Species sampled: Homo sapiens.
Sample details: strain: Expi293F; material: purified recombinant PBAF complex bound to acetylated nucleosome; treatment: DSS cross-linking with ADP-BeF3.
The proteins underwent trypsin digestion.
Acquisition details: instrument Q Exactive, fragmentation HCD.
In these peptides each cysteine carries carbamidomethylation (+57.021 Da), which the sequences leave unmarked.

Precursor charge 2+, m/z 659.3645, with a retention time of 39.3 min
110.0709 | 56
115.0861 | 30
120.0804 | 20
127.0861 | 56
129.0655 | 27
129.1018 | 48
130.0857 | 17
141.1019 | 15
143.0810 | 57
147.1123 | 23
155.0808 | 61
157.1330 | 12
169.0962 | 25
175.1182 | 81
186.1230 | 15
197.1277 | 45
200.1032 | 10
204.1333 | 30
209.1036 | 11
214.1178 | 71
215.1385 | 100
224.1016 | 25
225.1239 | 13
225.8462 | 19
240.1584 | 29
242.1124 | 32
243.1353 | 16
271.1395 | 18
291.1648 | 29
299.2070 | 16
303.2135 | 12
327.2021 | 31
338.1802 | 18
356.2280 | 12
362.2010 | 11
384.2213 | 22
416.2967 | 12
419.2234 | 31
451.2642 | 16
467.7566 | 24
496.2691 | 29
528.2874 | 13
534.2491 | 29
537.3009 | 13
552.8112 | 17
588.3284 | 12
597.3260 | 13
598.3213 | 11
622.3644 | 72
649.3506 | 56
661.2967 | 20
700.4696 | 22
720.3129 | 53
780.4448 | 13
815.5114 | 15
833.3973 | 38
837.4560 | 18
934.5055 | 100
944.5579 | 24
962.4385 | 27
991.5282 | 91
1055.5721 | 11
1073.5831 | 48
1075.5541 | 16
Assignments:
175.1182 → y1 +R
622.3644 → y6
837.4560 → y9 +GGT
934.5055 → y10 +P
467.7566 → y10++
991.5282 → y11 +G
496.2691 → y11++
552.8112 → y12++ +L
588.3284 → y13++ +A
143.0810 → b2 +AA
214.1178 → b3 +A
327.2021 → b4 +L
384.2213 → b5 +G
451.2642 → y4-NH3
115.0861 → a2
186.1230 → a3
299.2070 → a4
356.2280 → a5
Leading candidate: AAALGPGGTPGPPVR (99%)
Modifications: none | Formula: C58H96N18O17 | Calculated mass: 1316.7201 Da | Error: -4.3 ppm | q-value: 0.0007 | Source protein: SWI/SNF-related matrix-associated actin-dependent regulator of chromatin subfamily D member 1 (SMARCD1, Q96GM5) | Residues: 25-39 | Species: Homo sapiens | Precursor neutral mass: 1316.714 Da | Specificity: one end was not made by the enzyme